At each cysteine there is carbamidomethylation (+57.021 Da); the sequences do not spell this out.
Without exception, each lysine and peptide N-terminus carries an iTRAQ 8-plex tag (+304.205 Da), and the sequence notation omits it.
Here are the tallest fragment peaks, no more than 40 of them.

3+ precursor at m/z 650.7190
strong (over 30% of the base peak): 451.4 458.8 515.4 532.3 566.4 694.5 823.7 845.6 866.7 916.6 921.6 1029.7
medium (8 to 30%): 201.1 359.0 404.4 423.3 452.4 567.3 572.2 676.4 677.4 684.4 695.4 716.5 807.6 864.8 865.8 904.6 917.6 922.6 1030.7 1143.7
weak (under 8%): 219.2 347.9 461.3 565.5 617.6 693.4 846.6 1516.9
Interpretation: VQIAEAINLQDK
P(correct): 99%
Modifications: only the fixed ones | Elemental formula: C72[13C]14H148N22[15N]2O26 | Monoisotopic mass: 1949.1407 Da | Intensity explained: 85% | Bond coverage: 9 of 11 | Precursor neutral mass: 1949.135 Da | Residues whose order the peaks leave open: V1-Q2, I3-A4
Explained peaks: 347.9: y3++ | 359.0: b4++ | 404.4: b1+ or y4++ | 423.3: b5++ | 451.4: y1+ | 452.4: y1+ M+1 | 458.8: b6++ | 461.3: y5++ | 515.4: b7++ | 532.3: b2+ | 566.4: y2+ | 567.3: y2+ M+1 | 572.2: b8++ | 617.6: a3+ | 676.4: y3-H2O+ | 677.4: y3-NH3+ | 684.4: b10-H2O++ or b10-NH3++ | 693.4: b10++ | 694.5: y3+ | 695.4: y3+ M+1 | 716.5: b4+ | 807.6: y4+ | 845.6: b5+ | 846.6: b5+ M+1 | 904.6: y5-NH3+ | 916.6: b6+ | 917.6: b6+ M+1 | 921.6: y5+ | 922.6: y5+ M+1 | 1029.7: b7+ | 1030.7: b7+ M+1 | 1143.7: b8+

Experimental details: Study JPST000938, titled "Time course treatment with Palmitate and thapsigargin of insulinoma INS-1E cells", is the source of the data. Sample origin: Rattus rattus. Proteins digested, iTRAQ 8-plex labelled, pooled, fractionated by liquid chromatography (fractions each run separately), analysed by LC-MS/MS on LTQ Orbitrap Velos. Recorded for this sample: material: INS-1E insulinoma cells; strain: INS-1E. The digestion used trypsin. Acquisition: CID on LTQ Orbitrap Velos. Fragment masses are of low resolution, good to about 0.5 m/z.